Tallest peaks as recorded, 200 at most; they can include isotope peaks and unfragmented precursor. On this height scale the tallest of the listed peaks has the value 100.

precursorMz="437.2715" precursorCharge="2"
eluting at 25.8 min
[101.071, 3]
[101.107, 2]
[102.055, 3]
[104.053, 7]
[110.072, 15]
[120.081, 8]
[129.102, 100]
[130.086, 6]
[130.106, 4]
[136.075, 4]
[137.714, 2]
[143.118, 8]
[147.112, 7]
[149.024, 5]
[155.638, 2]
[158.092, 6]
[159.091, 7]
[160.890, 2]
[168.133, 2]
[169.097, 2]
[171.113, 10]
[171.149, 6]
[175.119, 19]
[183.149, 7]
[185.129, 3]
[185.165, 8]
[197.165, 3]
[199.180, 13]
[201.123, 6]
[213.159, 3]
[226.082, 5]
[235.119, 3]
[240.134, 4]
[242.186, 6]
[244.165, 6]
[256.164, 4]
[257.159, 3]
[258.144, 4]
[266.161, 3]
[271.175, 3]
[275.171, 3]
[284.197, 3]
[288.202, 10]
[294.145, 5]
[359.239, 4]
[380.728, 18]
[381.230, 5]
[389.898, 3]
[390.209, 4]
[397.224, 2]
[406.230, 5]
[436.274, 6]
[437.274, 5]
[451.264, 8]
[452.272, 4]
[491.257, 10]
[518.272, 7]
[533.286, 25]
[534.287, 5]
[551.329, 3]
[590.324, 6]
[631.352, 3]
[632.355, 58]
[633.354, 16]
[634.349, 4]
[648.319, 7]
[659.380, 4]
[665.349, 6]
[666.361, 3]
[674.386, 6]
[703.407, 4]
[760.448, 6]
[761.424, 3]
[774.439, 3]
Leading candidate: LKVC[+71.0371]ALR, fairly high
PTMs: propionamide on C4
Molecular formula: C38H72N12O9S
Monoisotopic mass: 872.5266 Da
Protein: Large ribosomal subunit protein eL18 (RPL18, Q07020)
Residues: 98-104
Taxon: Homo sapiens
Measured neutral mass: 872.528 Da
Order not fixed by the main ion series: none
Peak identities:
y1+ 175.119
y2+ 288.202
y3+ 359.239
y4+ 533.286
y5+ 632.355
y6+ 760.448
y6++ 380.728
b2+ 242.186
y1-NH3+ 158.092
y2-NH3+ 271.175
Imm-K 101.107
y6++ M+1 381.230
y4+ M+1 534.287
y5+ M+1 633.354

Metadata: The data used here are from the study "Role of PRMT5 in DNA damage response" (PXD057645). The material is from Homo sapiens. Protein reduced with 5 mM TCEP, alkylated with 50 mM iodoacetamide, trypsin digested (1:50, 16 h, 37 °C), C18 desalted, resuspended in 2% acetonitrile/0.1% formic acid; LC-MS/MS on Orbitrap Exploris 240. The protease used was trypsin. Setup: Orbitrap Exploris 240, HCD.